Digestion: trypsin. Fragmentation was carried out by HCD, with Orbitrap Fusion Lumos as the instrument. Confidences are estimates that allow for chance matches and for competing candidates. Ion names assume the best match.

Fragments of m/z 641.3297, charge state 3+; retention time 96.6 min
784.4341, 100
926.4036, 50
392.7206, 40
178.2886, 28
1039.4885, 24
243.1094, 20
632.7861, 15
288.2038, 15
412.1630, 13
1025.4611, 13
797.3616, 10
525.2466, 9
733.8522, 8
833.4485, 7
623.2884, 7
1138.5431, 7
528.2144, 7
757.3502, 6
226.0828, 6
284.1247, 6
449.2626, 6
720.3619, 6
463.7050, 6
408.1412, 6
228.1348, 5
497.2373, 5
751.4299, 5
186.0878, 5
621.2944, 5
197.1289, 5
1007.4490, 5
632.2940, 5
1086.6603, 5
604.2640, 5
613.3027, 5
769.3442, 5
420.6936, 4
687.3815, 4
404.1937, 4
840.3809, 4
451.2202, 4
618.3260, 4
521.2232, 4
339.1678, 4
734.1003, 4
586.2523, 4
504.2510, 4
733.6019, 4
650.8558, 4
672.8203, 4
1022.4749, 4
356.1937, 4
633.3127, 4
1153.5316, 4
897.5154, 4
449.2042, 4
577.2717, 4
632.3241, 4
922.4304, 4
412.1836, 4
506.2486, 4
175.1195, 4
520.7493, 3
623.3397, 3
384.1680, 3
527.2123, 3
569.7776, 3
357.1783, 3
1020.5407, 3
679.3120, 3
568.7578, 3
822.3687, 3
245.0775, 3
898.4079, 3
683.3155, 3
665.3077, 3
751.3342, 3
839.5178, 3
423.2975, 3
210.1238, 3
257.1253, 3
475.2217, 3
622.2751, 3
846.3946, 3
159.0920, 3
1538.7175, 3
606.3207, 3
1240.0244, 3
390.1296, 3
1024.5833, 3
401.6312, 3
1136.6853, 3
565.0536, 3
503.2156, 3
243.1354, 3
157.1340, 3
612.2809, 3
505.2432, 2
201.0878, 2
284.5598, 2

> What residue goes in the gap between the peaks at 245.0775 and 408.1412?
The match is tyrosine (Y): gap 163.0637, residue mass 163.0633.

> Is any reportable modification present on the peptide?
No reportable modification.

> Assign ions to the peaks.
175.1195 = y1, 288.2038 = y2, 687.3815 = y6, 784.4341 = y7, 392.7206 = y7(2+), 897.5154 = y8, 449.2626 = y8(2+), 650.8558 = y12(2+), 245.0775 = b2, 408.1412 = b3, 521.2232 = b4, 622.2751 = b5, 769.3442 = b6, 840.3809 = b7, 1025.4611 = b9, 1138.5431 = b10, 390.1296 = b3-18, 503.2156 = b4-18, 604.2640 = b5-18, 751.3342 = b6-18, 822.3687 = b7-18, 1007.4490 = b9-18, 257.1253 = internal-AGQ, 404.1937 = internal-FAGQ, 497.2373 = internal-PGNLD

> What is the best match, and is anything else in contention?
EDYLTFAGQLPGNLDIR
Chance of being right: 99%

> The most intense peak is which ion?
m/z 784.4341 is y7: the last 7 residues (PGNLDIR), charge 1+.